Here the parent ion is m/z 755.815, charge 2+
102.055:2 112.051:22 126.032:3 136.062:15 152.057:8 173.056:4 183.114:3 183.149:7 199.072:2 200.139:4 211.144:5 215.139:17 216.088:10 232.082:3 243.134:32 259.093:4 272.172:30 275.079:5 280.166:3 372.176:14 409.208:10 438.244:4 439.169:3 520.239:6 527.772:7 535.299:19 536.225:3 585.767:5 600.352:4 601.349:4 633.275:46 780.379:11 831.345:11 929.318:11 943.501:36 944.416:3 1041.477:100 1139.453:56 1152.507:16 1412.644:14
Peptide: LEEPIS(+79.97)EPPS(+79.97)PR
Probability correct: 0.99
Other possibilities: none
Mods: phosphorylation on S6 and phosphorylation on S10; Chemical formula: C59H97N15O27P2; Theoretical neutral mass: 1509.6154 Da; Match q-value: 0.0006; Protein: Coiled-coil domain-containing protein 6 (A0A913XAT8); Location: 208-219; Measured neutral mass: 1509.615 Da
Ions assigned: 102.055 -> imm E; 183.149 -> internal-PI-CO; 211.144 -> internal-PI; 215.139 -> a2; 243.134 -> b2; 259.093 -> internal-EE; 272.172 -> y2; 372.176 -> b3; 438.244 -> y4-H3PO4; 439.169 -> y3; 535.299 -> y5-H3PO4; 536.225 -> y4; 585.767 -> y10-H3PO4++; 633.275 -> y5; 780.379 -> b7-H3PO4; 831.345 -> y7-H3PO4; 929.318 -> y7; 944.416 -> y8-H3PO4; 1041.477 -> y9-H3PO4; 1139.453 -> y9

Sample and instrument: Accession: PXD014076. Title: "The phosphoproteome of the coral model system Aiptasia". Sampled organism(s): Exaiptasia diaphana. The peptides result from digestion with trypsin. Fragment peaks have been charge-reduced to 1+ wherever their charge could be determined.